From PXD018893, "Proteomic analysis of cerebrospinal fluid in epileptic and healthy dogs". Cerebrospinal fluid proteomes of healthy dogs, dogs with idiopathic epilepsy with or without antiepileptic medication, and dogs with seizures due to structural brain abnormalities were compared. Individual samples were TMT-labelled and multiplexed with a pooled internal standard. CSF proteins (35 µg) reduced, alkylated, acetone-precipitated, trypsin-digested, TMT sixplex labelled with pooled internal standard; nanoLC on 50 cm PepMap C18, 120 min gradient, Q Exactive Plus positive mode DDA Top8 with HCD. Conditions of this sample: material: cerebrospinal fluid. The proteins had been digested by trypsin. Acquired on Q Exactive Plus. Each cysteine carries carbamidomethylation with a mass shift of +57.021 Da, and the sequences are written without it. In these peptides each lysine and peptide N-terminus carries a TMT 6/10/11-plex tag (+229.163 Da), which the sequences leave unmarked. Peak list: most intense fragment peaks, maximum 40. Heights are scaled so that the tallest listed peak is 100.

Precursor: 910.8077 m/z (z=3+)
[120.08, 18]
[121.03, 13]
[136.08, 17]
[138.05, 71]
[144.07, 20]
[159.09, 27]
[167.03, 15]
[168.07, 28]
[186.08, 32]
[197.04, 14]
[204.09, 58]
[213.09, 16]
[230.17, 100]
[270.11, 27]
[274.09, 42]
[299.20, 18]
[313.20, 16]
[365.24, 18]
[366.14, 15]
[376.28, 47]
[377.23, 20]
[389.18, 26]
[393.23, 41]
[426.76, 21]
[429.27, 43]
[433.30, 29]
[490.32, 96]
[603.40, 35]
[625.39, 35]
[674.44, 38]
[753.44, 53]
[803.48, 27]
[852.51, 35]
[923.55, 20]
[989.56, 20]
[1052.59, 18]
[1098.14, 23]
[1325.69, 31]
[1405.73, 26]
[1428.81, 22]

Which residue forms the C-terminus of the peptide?
Lysine, written K.

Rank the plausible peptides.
{"AQPVQVAEGSEPDGFWEALGGK": "secure"}

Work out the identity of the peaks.
whole tag (230.17) | y3 (490.32) | b5 (753.44) | y1 (376.28) | b2 (429.27) | y5 (674.44) | b4 (625.39) | y4 (603.40) | b6 (852.51) | b11 (1325.69) | y2 (433.30) | int PDG (270.11) | y6 (803.48) | W immonium (159.09) | y11 (1405.73) | b7 (923.55) | y7 (989.56) | b8 (1052.59) | F immonium (120.08) | int PD (213.09)

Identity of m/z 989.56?
That's y7 at m/z 989.56, in other words the last 7 residues (WEALGGK), charge 1+.

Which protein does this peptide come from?
Gelsolin (GSN, A0A8I3P0N3), residues 716 to 737.

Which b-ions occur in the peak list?
b2, b4, b5, b6, b7, b8 and b11.

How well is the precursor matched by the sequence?
Theoretical m/z = 910.8095, thus error = -2.0 ppm.